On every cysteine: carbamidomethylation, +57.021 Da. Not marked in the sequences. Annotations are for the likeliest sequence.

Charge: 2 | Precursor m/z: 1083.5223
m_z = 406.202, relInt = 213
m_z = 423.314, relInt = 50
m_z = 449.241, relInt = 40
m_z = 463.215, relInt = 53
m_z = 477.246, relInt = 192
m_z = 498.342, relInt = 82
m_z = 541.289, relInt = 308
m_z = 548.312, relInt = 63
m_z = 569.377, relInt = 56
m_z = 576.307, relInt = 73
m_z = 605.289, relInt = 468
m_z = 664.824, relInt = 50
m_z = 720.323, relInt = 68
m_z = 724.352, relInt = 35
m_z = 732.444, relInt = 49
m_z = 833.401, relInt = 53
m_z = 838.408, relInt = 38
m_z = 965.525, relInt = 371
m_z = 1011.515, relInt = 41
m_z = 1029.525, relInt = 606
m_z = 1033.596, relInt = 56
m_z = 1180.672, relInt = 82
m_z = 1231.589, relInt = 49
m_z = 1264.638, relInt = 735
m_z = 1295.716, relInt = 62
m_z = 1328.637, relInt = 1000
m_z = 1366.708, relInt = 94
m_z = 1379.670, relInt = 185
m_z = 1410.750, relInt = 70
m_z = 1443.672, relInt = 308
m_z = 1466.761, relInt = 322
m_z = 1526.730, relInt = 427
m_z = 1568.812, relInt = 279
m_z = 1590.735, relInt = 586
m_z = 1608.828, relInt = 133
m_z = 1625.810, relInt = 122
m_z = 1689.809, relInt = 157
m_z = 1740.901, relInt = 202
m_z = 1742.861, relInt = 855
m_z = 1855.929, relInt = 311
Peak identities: b3 406.202; a4 449.241; b4 477.246; y4-CH4SO 541.289; a5 548.312; b5 576.307; y4 605.289; y11++ 664.824; y5 720.323; y6 833.401; b7 838.408; y8-CH4SO 965.525; y8-H2O 1011.515; y8 1029.525; y10 1231.589; y11-CH4SO 1264.638; y11 1328.637; y12-CH4SO 1379.670; y12 1443.672; y13 1590.735; y14-CH4SO 1625.810; y14 1689.809; y15-H2O 1742.861; y16-H2O 1855.929
Top hit: YELAVFDPSDPVLDPM(+15.99)WR
Estimated confidence: 60%
Other contenders: YELAVFDPSDPVLDPMW(+15.99)R (confidence 30%); YELAVFDPSDPVLDP(+15.99)MWR (confidence 5%)
From protein: Photosystem II CP47 reaction center protein (psbB, P56777)
Neutral mass: 2165.030 Da

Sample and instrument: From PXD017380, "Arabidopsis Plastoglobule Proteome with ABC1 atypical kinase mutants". Sample source (organism): Arabidopsis thaliana. Conditions of this sample: strain: Col-0; time: 2.5 weeks growth; medium: soil, 16 hour photoperiod. The peptides result from digestion with trypsin. Run on Q Exactive.